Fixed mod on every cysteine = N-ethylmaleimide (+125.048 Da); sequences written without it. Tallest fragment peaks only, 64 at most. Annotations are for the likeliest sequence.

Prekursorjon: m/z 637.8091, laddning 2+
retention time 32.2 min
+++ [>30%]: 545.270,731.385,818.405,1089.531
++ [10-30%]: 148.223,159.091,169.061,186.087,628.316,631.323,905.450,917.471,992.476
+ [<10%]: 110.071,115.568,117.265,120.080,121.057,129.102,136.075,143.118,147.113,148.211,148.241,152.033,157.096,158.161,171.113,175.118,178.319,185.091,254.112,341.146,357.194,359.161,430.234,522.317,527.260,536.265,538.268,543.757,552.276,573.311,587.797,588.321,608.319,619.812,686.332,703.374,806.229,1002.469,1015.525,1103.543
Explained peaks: 175.118 is y(1)+ | 430.234 is y(4)+ | 731.385 is y(7)+ | 818.405 is y(8)+ | 905.450 is y(9)+ | 992.476 is y(10)+ | 1089.531 is y(11)+ | 545.270 is y(11)++ | 186.087 is b(2)+ | 357.194 is y(7)-H2O++ | 536.265 is y(11)-H2O++ | 169.061 is b(2)-NH3+ | 157.096 is internal PS-CO | 185.091 is internal PS | 120.080 is imm. F
Suggested sequence: GQPSSSPFGGPTR (confident, 99%)
Formula: C54H83N17O19 | Calculated monoisotopic mass: 1273.6051 Da | Bonds covered: 7 of 12 | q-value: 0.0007 | Neutral mass: 1273.604 Da | Stretches of unproven order: G1-Q2, P7-G9, G10-T12

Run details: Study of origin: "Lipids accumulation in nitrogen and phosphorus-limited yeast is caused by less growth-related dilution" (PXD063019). Species listed for the study: Yarrowia lipolytica and Rhodotorula toruloides. Sample details: strain: IFO0880; material: cells; method: label-free data-dependent acquisition, Orbitrap Fusion Lumos. Digestion protease: trypsin. Ions fragmented via HCD.